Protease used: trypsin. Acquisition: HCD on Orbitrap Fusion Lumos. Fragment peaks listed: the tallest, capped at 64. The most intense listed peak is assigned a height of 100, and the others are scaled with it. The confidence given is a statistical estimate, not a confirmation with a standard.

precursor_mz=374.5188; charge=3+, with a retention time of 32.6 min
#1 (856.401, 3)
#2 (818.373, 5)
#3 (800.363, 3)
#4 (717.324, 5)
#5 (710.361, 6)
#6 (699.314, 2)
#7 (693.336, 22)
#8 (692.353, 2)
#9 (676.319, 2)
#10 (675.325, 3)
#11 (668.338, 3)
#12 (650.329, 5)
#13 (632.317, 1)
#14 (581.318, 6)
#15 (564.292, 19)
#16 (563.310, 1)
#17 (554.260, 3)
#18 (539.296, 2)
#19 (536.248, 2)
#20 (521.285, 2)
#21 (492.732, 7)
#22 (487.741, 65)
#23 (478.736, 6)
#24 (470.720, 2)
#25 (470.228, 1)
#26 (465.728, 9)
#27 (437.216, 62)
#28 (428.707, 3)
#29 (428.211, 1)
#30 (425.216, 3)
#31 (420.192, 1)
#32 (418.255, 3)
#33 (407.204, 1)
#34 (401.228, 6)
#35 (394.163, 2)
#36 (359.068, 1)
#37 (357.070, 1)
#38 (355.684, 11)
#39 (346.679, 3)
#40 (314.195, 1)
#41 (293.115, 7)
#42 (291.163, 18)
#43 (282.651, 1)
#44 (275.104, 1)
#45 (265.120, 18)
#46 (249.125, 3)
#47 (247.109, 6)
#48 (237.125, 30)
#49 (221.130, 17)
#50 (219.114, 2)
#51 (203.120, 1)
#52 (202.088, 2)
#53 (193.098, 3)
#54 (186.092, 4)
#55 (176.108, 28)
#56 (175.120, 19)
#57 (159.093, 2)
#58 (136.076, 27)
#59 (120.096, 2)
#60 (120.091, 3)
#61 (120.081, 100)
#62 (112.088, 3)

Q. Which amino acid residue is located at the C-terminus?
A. R, that is, arginine.

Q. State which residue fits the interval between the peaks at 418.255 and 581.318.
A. A difference of 163.063 is observed; it matches tyrosine (Y), residue mass 163.063.

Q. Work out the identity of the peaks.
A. 175.12 (y1 +R) | 418.26 (y3 +SR) | 581.32 (y4 +Y) | 291.16 (y4(2+)) | 710.36 (y5 +E) | 355.68 (y5(2+)) | 437.22 (y6(2+) +Y) | 487.74 (y7(2+) +T) | 249.13 (b2 +FT) | 314.20 (y2-NH3) | 401.23 (y3-NH3) | 563.31 (y4-H2O) | 564.29 (y4-NH3) | 282.65 (y4-NH3(2+)) | 692.35 (y5-H2O) | 693.34 (y5-NH3) | 346.68 (y5-H2O(2+)) | 856.40 (y6-NH3) | 428.21 (y6-H2O(2+)) | 428.71 (y6-NH3(2+)) | 478.74 (y7-H2O(2+)) | 221.13 (a2) | 237.13 (internal TY-CO) | 247.11 (internal TY-H2O) | 265.12 (internal TY) | 275.10 (internal YE-H2O) | 293.12 (internal YE) | 394.16 (internal TYE) | 407.20 (internal YSR) | 536.25 (internal EYSR) | 112.09 (immonium R-NH3) | 120.08 (immonium F) | 136.08 (immonium Y)

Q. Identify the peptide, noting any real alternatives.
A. FTYEYSRR
ID confidence: 99%

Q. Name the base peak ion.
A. Assignment for m/z 120.081: immonium F, i.e. the immonium ion of phenylalanine.

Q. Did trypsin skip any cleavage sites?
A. 1 missed: after R7.

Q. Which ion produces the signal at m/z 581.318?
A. You are looking at y4 at m/z 581.318, which corresponds to the last 4 residues (YSRR), charge 1+.